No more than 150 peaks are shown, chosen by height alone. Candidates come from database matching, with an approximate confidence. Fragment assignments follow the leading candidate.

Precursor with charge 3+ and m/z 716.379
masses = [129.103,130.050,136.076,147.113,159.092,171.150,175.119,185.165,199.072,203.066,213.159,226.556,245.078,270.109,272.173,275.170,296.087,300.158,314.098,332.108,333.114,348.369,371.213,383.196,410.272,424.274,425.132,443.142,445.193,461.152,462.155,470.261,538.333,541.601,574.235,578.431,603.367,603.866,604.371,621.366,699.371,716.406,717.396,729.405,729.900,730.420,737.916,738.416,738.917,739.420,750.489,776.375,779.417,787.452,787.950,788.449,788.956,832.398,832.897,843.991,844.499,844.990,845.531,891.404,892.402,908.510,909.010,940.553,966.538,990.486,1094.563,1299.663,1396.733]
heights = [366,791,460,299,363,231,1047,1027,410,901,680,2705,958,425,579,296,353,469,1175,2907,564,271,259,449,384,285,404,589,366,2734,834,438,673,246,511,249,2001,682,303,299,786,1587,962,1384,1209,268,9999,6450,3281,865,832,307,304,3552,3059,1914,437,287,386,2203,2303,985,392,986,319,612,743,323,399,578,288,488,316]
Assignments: 175.119 (y1), 603.367 (y11²⁺), 737.916 (y14²⁺), 787.452 (y15²⁺), 843.991 (y16²⁺), 908.510 (y17²⁺), 130.050 (b1), 332.108 (b3), 461.152 (b4), 574.235 (b5), 729.405 (y14-NH3²⁺), 199.072 (b2-H2O), 314.098 (b3-H2O), 443.142 (b4-H2O), 203.066 (int. SD), 245.078 (int. DE), 270.109 (int. PGD), 383.196 (int. PGDI), 445.193 (int. SDEI), 333.114 (b3 13C), 462.155 (b4 13C), 603.866 (y11²⁺ 13C), 604.371 (y11²⁺ 13C2), 729.900 (y14-NH3²⁺ 13C), 738.416 (y14²⁺ 13C), 738.917 (y14²⁺ 13C2), 739.420 (y14²⁺ 13C3), 787.950 (y15²⁺ 13C), 788.449 (y15²⁺ 13C2), 788.956 (y15²⁺ 13C3), 844.499 (y16²⁺ 13C), 909.010 (y17²⁺ 13C)
Likeliest peptide: [+42.0106]-SSDEIVPGDIVAVNHAGIRR
Confidence: strong
Elemental formula: C91H151N29O31
Bond coverage: 7 of 19
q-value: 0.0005
Source protein: Uncharacterized protein (FOMPIDRAFT_1121847, S8FR84)
Location: 2-21
Residues the ladder does not order: S2-D3, P7-D9, I10-R19
Probably mixed in: LVAGKPAIPPLVVDC[+57.0215]ANGVGAK (3+, m/z 716.07): 147.113 (y1), 213.159 (b2), 275.170 (y3), 750.489 (b8), 776.375 (y8), 891.404 (y9), 1396.733 (y14)

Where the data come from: The sample derives from Fomitopsis pinicola. Proteins were cut into peptides with trypsin. For these measurements the instrument was Orbitrap Exploris 480.